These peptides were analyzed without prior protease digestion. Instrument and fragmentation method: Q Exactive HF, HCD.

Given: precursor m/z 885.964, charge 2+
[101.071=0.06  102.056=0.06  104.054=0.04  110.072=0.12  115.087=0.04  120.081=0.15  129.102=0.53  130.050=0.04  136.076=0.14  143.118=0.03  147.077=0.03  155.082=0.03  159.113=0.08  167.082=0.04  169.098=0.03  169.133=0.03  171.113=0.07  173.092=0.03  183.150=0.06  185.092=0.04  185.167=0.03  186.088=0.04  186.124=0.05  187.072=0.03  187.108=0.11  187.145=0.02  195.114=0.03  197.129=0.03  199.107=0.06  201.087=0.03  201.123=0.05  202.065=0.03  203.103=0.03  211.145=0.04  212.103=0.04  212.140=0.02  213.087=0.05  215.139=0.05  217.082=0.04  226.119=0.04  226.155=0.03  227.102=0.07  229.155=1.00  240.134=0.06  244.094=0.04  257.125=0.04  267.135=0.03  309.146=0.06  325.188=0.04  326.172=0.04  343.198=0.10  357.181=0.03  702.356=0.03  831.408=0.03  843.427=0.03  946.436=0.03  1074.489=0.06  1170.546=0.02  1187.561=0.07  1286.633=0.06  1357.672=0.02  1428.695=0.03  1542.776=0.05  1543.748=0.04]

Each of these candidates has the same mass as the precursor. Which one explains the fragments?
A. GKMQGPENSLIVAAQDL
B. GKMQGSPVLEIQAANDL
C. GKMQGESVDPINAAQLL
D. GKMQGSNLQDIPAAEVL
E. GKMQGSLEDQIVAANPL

It is E, GKMQGSLEDQIVAANPL.

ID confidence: 90%
Fragment annotation: 101.071 immonium Q; 102.056 immonium E; 104.054 immonium M; 169.098 b2-NH3; 186.124 b2; 211.145 y2-H2O; 229.155 y2; 257.125 int(AAN); 325.188 y3-H2O; 326.172 y3-NH3; 343.198 y3; 702.356 b7; 831.408 b8; 946.436 b9; 1074.489 b10; 1170.546 b11-NH3; 1187.561 b11; 1286.633 b12; 1357.672 b13; 1428.695 b14; 1542.776 b15